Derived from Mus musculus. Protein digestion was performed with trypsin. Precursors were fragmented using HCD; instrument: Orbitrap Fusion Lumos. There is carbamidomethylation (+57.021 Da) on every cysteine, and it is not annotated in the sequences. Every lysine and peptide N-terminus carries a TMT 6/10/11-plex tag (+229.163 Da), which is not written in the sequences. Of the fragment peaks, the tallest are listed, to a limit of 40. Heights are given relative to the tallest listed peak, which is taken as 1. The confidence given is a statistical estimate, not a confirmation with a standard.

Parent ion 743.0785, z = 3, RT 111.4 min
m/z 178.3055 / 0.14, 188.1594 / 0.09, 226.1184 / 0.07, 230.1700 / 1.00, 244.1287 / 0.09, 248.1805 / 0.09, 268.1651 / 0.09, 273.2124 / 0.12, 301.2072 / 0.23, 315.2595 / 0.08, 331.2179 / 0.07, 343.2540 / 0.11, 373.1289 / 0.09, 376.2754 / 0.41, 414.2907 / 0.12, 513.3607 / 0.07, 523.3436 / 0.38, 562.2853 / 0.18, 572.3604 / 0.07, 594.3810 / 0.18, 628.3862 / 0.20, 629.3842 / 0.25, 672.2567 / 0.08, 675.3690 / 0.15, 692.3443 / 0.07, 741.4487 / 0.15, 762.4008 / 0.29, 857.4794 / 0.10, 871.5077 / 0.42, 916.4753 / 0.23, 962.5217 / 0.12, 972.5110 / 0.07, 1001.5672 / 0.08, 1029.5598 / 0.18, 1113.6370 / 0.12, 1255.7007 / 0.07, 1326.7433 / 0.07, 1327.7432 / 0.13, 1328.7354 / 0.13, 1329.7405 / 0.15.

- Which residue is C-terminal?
  Lysine (K).

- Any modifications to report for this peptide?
  Nope.

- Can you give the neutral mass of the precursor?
  A neutral mass of 2226.214 Da follows from (m/z − 1.00728) × 3.

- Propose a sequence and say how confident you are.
  ATCISPGLVETQFAFK
Reliability: 0.99
Close rivals: n/a

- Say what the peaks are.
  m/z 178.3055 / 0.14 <n/a>, 188.1594 / 0.09 <n/a>, 226.1184 / 0.07 <n/a>, 230.1700 / 1.00 <tag ion>, 244.1287 / 0.09 <n/a>, 248.1805 / 0.09 <n/a>, 268.1651 / 0.09 <internal PGL>, 273.2124 / 0.12 <a1>, 301.2072 / 0.23 <b1>, 315.2595 / 0.08 <n/a>, 331.2179 / 0.07 <n/a>, 343.2540 / 0.11 <n/a>, 373.1289 / 0.09 <n/a>, 376.2754 / 0.41 <y1>, 414.2907 / 0.12 <n/a>, 513.3607 / 0.07 <n/a>, 523.3436 / 0.38 <y2>, 562.2853 / 0.18 <b3>, 572.3604 / 0.07 <n/a>, 594.3810 / 0.18 <y3>, 628.3862 / 0.20 <n/a>, 629.3842 / 0.25 <n/a>, 672.2567 / 0.08 <n/a>, 675.3690 / 0.15 <b4>, 692.3443 / 0.07 <n/a>, 741.4487 / 0.15 <y4>, 762.4008 / 0.29 <b5>, 857.4794 / 0.10 <n/a>, 871.5077 / 0.42 <n/a>, 916.4753 / 0.23 <b7>, 962.5217 / 0.12 <n/a>, 972.5110 / 0.07 <n/a>, 1001.5672 / 0.08 <a8>, 1029.5598 / 0.18 <b8>, 1113.6370 / 0.12 <n/a>, 1255.7007 / 0.07 <n/a>, 1326.7433 / 0.07 <n/a>, 1327.7432 / 0.13 <n/a>, 1328.7354 / 0.13 <n/a>, 1329.7405 / 0.15 <n/a>.

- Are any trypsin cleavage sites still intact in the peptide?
  None were missed.